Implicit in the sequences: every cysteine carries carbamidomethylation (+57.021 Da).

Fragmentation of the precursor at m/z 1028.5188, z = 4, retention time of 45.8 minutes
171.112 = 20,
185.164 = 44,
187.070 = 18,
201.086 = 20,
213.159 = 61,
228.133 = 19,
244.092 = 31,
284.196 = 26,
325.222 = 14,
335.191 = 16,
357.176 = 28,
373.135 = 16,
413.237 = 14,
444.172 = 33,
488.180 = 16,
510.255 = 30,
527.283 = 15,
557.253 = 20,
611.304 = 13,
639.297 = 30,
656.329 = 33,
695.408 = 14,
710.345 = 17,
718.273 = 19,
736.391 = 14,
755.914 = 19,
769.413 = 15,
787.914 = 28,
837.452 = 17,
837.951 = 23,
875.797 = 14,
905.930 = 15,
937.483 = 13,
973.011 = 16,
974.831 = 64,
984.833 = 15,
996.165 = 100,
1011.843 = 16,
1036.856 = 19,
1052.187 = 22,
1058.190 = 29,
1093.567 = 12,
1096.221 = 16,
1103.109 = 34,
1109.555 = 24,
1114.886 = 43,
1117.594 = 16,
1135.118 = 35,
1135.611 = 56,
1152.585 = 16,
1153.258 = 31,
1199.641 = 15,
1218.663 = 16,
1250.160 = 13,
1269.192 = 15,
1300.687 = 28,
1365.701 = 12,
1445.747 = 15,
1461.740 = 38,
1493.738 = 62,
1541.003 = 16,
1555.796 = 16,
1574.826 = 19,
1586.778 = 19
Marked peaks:
y3: 335.191
y14: 1574.826
y14++: 787.914
y15++: 837.452
y17++: 937.483
y18++: 973.011
y21++: 1135.118
y22++: 1199.641
y23++: 1250.160
y24++: 1300.687
y27++: 1493.738
y27+++: 996.165
y29++: 1586.778
y29+++: 1058.190
y31+++: 1114.886
y32+++: 1152.585
b2: 213.159
b3: 284.196
b4: 413.237
b5: 527.283
b6: 656.329
b7: 769.413
y14-CH4SO++: 755.914
y21-CH4SO++: 1103.109
y27-CH4SO++: 1461.740
b5-NH3: 510.255
b6-NH3: 639.297
a2: 185.164
IG internal: 171.112
GE internal: 187.070
AE internal: 201.086
GIG internal: 228.133
EN internal: 244.092
PVK internal: 325.222
NEI internal: 357.176
ENE internal: 373.135
AENE internal: 444.172
PCET internal: 488.180
PCETTE internal: 718.273
y15++ isotope: 837.951
y21++ isotope: 1135.611
Top hit: VLAENEIGIGEPCETTEPVKAAEVPAPIRDLSM(+15.99)KDSTK
Reliability: 0.90
Formula: C175H292N46O63S2 | Cleavages seen: 17 of 37 | Source protein: Titin (TTN, Q8WZ42) | Protein positions: 28366-28403 | Precursor neutral mass: 4110.046 Da | Order not shown by the fragments: V1-L2, G8-I9, G10-E11, P12-E14, P18-K20, A22-E23, P25-D35, S36-K38

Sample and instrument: The sample originates from Homo sapiens. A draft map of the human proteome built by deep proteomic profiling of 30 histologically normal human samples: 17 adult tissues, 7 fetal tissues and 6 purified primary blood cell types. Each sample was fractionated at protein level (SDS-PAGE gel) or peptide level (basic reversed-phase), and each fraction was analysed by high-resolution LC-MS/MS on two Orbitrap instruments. Sample conditions: clinical group: histologically normal; time: fetal; material: heart; extract: basic reversed-phase peptide fractionation; method: basic reversed-phase fractionation, LTQ Orbitrap Elite; fraction: 03. Cleaved with trypsin. Ions fragmented via HCD.